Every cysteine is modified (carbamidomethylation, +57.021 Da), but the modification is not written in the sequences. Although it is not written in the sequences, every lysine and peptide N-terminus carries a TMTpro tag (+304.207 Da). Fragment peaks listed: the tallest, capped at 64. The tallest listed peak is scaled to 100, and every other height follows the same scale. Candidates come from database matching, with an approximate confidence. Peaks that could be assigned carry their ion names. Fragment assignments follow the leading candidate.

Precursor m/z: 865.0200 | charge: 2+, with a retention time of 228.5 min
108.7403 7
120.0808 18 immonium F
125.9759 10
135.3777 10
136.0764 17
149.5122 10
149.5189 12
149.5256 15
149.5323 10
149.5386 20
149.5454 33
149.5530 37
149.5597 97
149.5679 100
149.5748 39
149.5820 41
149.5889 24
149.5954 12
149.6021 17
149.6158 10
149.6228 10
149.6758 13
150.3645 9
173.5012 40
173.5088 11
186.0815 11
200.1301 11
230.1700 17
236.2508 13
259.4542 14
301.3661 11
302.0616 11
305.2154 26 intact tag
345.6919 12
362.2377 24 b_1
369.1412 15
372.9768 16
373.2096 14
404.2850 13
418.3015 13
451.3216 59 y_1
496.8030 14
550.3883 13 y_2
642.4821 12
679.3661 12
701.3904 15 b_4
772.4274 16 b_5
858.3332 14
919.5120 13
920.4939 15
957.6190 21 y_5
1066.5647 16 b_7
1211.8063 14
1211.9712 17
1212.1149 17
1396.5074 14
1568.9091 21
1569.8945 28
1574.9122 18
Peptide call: GPQNAFFLVK - secure
Calculated monoisotopic mass: 1728.0220 Da; Cleavages seen: 6 of 9; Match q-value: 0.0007; Source protein: Transcriptional enhancer factor TEF-1 (Tead1, P30051); Residues: 280-289; Protein's organism: Mus musculus; Order not fixed by the main ion series: P2-N4

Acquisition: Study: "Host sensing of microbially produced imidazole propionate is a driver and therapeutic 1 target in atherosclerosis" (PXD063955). The sample was sourced from Mus musculus. Protease: trypsin. Acquisition: HCD on Orbitrap Fusion.